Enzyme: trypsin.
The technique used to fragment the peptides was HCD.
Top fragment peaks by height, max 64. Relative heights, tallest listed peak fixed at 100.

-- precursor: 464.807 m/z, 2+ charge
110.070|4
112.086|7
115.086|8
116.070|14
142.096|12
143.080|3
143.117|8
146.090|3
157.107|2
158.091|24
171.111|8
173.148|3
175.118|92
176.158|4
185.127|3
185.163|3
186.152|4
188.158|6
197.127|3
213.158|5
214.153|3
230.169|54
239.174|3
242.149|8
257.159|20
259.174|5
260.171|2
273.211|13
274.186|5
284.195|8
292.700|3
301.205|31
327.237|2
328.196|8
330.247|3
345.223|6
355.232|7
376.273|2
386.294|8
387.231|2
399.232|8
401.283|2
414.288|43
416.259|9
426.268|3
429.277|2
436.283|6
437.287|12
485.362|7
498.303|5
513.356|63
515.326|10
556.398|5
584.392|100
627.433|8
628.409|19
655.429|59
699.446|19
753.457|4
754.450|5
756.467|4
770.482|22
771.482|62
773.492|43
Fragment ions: 175.118: y1; 274.186: y2; 345.223: y3; 416.259: y4; 515.326: y5; 628.409: y6; 301.205: b1; 414.288: b2; 513.356: b3; 584.392: b4; 655.429: b5; 157.107: y1-H2O; 158.091: y1-NH3; 257.159: y2-NH3; 328.196: y3-NH3; 399.232: y4-NH3; 498.303: y5-NH3; 273.211: a1; 386.294: a2; 485.362: a3; 556.398: a4; 627.433: a5; 115.086: int(AA-CO); 143.080: int(AA); 143.117: int(VA-CO); 171.111: int(VA); 185.163: int(LV-CO); 213.158: int(LV); 242.149: int(VAA); 284.195: int(LVA); 355.232: int(LVAA); 112.086: imm R-NH3; 230.169: intact tag
Putative peptide: (tmt)-ALVAAVR
P(correct): 0.98
Formula: C39[13C]4H78N11[15N]O10
Calculated monoisotopic mass: 927.6068 Da
Cleavages seen: 6 of 6
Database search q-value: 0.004